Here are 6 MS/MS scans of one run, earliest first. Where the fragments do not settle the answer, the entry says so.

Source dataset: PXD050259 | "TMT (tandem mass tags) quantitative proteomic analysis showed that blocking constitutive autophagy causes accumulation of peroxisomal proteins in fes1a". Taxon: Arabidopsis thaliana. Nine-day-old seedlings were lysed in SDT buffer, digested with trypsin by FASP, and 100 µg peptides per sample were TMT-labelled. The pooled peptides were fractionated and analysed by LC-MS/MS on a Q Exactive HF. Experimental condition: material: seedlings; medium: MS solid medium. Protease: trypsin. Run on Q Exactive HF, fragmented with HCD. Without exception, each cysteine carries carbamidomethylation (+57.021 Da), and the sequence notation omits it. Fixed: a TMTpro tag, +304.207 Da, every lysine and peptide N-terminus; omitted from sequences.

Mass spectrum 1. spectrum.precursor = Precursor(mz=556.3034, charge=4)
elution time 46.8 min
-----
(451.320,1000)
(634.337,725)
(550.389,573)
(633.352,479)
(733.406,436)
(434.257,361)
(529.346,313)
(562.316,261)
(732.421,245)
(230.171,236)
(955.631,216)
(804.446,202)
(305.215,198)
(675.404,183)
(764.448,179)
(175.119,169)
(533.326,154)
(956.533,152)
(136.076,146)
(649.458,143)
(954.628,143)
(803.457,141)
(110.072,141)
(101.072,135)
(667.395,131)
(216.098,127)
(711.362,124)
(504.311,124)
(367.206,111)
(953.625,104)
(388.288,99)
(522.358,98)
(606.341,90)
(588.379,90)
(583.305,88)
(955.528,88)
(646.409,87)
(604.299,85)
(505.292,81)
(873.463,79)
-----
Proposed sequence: AGAEVIGISGDDSASHK
Posterior probability: 90%
PTMs: only the fixed ones; Elemental formula: C82[13C]14H158N22[15N]4O33; Share of listed intensity explained: 28%; Measured neutral mass: 2221.184 Da
Identified fragments: {"imm(H)": 110.072, "cleaved tag": 305.215, "y1": 451.320, "b3": 504.311, "y2": 588.379, "y9++": 604.299, "b4": 633.352, "b5": 732.421}

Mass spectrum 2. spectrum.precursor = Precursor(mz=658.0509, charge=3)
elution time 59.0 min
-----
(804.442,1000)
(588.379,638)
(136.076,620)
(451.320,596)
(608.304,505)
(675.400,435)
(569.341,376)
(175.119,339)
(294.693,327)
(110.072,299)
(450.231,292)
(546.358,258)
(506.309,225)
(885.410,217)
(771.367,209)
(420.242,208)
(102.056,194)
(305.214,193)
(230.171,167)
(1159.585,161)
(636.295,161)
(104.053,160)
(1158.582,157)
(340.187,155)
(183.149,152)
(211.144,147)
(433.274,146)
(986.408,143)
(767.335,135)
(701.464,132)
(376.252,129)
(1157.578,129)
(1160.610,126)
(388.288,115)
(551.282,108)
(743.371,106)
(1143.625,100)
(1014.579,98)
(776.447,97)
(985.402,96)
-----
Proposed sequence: AGLEEPLEQIHK
Posterior probability: 99%
PTMs: only the fixed ones; Elemental formula: C76[13C]14H148N18[15N]4O26; Share of listed intensity explained: 52%; Measured neutral mass: 1971.131 Da
Identified fragments: {"imm(E)": 102.056, "imm(H)": 110.072, "internal PL-CO": 183.149, "internal PL": 211.144, "y2++": 294.693, "cleaved tag": 305.214, "internal EPL": 340.187, "b1": 376.252, "b2": 433.274, "y1": 451.320, "b3": 546.358, "y2": 588.379, "b4": 675.400, "y3": 701.464, "a5": 776.447, "b5": 804.442, "b7": 1014.579, "b8": 1143.625}

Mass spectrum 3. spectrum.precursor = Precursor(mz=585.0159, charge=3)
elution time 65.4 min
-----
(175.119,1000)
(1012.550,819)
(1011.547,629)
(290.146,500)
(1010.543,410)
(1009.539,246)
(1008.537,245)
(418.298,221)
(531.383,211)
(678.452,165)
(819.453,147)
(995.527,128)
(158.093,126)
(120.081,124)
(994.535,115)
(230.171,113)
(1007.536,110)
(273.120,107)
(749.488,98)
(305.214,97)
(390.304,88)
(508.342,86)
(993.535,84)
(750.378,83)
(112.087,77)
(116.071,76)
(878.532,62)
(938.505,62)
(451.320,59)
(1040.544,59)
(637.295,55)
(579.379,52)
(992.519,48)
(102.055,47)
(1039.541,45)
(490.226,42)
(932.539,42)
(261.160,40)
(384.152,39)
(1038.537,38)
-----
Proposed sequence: ELTNGILEAGK
Posterior probability: 80%
Measured neutral mass: 1752.026 Da
Identified fragments: {"imm(E)": 102.055, "cleaved tag": 305.214, "y1": 451.320, "y2": 508.342, "y3": 579.379, "b5": 819.453, "b6": 932.539}
Probable second peptide in the scan: LLFAEDR (2+, m/z 584.34): y1 175.119, y2 290.146, y4 490.226, b2 531.383, y5 637.295, b3 678.452, b4 749.488, y6 750.378, b5 878.532

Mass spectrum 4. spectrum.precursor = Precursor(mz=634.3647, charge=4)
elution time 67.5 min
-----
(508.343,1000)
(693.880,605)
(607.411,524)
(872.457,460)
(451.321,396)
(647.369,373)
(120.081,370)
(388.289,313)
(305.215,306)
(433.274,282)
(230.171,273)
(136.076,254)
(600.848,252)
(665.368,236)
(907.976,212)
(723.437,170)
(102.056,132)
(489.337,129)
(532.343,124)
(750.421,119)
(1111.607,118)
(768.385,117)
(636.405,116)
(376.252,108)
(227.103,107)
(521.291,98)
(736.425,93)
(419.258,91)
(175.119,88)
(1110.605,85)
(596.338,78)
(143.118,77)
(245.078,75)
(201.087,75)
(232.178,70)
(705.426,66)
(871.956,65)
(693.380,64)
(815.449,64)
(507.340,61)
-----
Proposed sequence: QYGDKEGIEDAIVGK
Posterior probability: 99%
PTMs: only the fixed ones; Elemental formula: C94[13C]21H187N21[15N]6O35; Share of listed intensity explained: 61%; Measured neutral mass: 2533.430 Da
Identified fragments: {"imm(E)": 102.056, "imm(Y)": 136.076, "internal ED": 245.078, "cleaved tag": 305.215, "b1": 433.274, "y1": 451.321, "y2": 508.343, "b2": 596.338, "b5++": 600.848, "y3": 607.411, "b6++": 665.368, "b7++": 693.880, "b8++": 750.421, "b4": 768.385, "b10++": 872.457, "b11++": 907.976}

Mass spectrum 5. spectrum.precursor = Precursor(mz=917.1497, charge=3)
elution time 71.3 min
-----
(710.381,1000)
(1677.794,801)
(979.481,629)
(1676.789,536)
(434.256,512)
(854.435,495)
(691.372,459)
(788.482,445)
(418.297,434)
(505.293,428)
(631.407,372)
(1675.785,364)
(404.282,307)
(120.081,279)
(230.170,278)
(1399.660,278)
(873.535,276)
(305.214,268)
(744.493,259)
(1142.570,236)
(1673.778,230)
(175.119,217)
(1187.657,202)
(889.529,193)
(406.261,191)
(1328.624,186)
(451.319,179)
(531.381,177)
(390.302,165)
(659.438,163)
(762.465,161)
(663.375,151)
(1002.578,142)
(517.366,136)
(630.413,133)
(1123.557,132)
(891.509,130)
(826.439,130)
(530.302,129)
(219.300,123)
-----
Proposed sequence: VLNLEEGGAFTNSSAEDM(+15.99)LK
Posterior probability: 90%
PTMs: oxidation on M18; Elemental formula: C106[13C]14H195N25[15N]4O41S; Share of listed intensity explained: 23%; Measured neutral mass: 2748.427 Da
Identified fragments: {"imm(F)": 120.081, "cleaved tag": 305.214, "b1": 404.282, "y1": 451.319, "b2": 517.366, "b3": 631.407, "b4": 744.493, "y4-CH4SO": 762.465, "b5": 873.535, "y5-CH4SO": 891.509, "b6": 1002.578, "b9": 1187.657}
Probable second peptide in the scan: EAWYPGDLSYATR (2+, m/z 916.96): y1 175.119, b2 505.293, b3 691.372, y6 710.381, b4 854.435, y9 979.481, y11 1328.624, y12 1399.660

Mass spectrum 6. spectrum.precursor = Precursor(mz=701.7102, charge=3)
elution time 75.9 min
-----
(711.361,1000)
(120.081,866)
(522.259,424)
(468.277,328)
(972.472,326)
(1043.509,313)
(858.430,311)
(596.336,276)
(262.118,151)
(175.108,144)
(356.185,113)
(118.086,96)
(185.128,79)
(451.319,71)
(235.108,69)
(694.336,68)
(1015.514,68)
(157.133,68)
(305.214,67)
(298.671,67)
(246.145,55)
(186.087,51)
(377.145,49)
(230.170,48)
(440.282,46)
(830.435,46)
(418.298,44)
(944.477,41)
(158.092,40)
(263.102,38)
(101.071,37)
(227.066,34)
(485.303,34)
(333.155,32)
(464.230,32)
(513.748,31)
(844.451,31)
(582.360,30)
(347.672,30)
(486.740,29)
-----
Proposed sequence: LYLDEDELPEMK
Posterior probability: 90%
PTMs: only the fixed ones; Elemental formula: C82[13C]14H153N15[15N]4O30S; Share of listed intensity explained: 4%; Measured neutral mass: 2102.109 Da
Identified fragments: {"cleaved tag": 305.214, "b1": 418.298, "y1": 451.319, "y2": 582.360}